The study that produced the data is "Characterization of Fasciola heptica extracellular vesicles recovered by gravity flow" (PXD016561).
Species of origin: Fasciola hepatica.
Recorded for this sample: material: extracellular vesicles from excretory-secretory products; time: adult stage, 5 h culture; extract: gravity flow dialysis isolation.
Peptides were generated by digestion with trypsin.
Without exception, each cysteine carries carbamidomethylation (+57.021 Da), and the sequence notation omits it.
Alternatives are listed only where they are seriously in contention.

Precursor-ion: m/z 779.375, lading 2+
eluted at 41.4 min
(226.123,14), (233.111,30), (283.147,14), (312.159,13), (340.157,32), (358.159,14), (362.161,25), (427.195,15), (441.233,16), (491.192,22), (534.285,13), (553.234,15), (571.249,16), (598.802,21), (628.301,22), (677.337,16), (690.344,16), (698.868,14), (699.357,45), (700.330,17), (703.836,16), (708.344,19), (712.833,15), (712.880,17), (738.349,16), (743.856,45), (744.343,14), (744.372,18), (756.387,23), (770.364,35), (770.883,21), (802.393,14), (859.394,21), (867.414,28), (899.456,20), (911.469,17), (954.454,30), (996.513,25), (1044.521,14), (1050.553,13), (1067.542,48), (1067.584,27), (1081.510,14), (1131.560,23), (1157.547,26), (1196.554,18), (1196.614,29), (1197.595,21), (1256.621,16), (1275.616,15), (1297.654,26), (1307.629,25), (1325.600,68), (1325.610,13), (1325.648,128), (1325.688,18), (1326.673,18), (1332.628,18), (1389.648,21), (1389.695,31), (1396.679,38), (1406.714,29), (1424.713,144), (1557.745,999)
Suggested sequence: APGGGSSGKGPTIEEVD (99%)
Modified residues: none | Monoisotopic mass: 1556.7318 Da | Intensity explained: 72% | Bond coverage: 15 of 16 | From protein: Heat shock protein 70 (HSP70, B1NI98) | Protein's organism: Fasciola hepatica
Peak assignments:
- parent, 1557.75
- b16, 1424.71
- b15, 1325.65
- b13, 1067.54
- y16^2+, 743.86
- parent-18^2+, 770.36
- b5, 340.16
- b12, 954.45
- y2, 233.11
- b16-18, 1406.71
- b14, 1196.61
- y3, 362.16
- b15-18, 1307.63
- y11, 1131.56
- y4, 491.19
- y8, 859.39
- y15, 1389.65
- b14^2+, 598.80
- y14, 1332.63
- internal-PTIE, 441.23
- b16-18^2+, 703.84
- b8, 571.25
- b10-18, 738.35
- b8-18, 553.23
- y13, 1275.62
- b6, 427.20
- y10, 1044.52
- internal-EEV, 358.16
- y7, 802.39
- b13^2+, 534.29